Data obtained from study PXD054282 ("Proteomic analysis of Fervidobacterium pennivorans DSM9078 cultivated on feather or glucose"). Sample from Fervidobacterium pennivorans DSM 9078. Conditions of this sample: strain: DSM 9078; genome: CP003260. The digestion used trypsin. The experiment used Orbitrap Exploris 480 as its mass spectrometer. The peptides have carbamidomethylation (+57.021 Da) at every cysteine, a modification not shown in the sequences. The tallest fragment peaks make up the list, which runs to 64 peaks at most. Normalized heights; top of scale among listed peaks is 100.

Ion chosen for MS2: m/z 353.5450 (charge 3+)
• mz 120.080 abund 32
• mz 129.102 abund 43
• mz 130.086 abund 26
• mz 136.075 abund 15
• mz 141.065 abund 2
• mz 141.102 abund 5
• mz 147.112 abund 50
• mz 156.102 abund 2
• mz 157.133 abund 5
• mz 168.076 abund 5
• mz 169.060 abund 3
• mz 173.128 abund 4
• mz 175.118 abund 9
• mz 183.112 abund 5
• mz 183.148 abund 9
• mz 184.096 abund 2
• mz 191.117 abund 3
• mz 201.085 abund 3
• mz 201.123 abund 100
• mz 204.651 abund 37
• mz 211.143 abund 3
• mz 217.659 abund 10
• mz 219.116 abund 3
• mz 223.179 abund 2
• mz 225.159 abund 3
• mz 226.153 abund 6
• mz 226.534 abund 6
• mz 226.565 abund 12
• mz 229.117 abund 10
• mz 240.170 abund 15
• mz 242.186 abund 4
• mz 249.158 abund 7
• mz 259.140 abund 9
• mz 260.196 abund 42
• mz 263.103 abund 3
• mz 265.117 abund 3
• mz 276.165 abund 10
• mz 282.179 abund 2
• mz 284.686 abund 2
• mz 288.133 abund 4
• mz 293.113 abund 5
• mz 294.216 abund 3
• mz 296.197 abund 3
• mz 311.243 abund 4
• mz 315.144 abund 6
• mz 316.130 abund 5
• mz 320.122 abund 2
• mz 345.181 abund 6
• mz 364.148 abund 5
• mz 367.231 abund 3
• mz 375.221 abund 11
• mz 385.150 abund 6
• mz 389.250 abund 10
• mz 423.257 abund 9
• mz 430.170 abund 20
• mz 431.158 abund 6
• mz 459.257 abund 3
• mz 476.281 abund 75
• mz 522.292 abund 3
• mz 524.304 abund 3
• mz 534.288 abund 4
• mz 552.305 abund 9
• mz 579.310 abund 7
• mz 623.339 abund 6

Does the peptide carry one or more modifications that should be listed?
Negative.

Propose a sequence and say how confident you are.
PKPIAEYIK
How sure: 0.99

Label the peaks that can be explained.
129.102 y1-H2O | 130.086 y1-NH3 | 136.075 imm. Y | 147.112 y1 | 226.153 b2 | 242.186 y2-H2O | 260.196 y2 | 282.179 internal-PIA | 364.148 internal-AEY | 423.257 y3 | 534.288 y4-H2O | 552.305 y4 | 623.339 y5

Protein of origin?
2-oxoacid:ferredoxin oxidoreductase, beta subunit (Ferpe_1200, H9UCP5), residues 271 to 279.